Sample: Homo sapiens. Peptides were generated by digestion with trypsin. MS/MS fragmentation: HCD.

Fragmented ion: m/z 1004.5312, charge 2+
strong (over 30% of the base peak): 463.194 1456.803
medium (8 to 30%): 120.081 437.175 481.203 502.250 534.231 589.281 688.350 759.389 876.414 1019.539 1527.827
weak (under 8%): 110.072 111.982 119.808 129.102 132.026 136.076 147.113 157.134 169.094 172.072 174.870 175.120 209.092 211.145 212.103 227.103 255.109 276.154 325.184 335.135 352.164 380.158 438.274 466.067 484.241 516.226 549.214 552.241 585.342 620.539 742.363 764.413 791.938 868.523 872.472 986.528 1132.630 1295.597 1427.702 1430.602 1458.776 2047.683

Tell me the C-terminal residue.
K (lysine).

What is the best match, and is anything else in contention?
{"(pyro)-QPGNTAPNLIFLAVSPEEK": "99%"}

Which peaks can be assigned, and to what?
[(120.081, "imm. F"), (129.102, "y1-18"), (147.113, "y1"), (172.072, "GN internal"), (209.092, "b2"), (212.103, "PN internal"), (227.103, "PE internal"), (276.154, "y2"), (325.184, "PNL internal"), (352.164, "a4"), (380.158, "b4"), (463.194, "b5-18"), (481.203, "b5"), (484.241, "y4-18"), (502.250, "y4"), (534.231, "b6-18"), (552.241, "b6"), (585.342, "PNLIF internal"), (589.281, "y5"), (688.350, "y6"), (742.363, "y7-17"), (759.389, "y7"), (872.472, "y8"), (876.414, "b9"), (1019.539, "y9"), (1132.630, "y10"), (1456.803, "y13"), (1527.827, "y14")]

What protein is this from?
Pleckstrin homology domain-containing family O member 1 (PLEKHO1, Q53GL0), residues 102 to 120.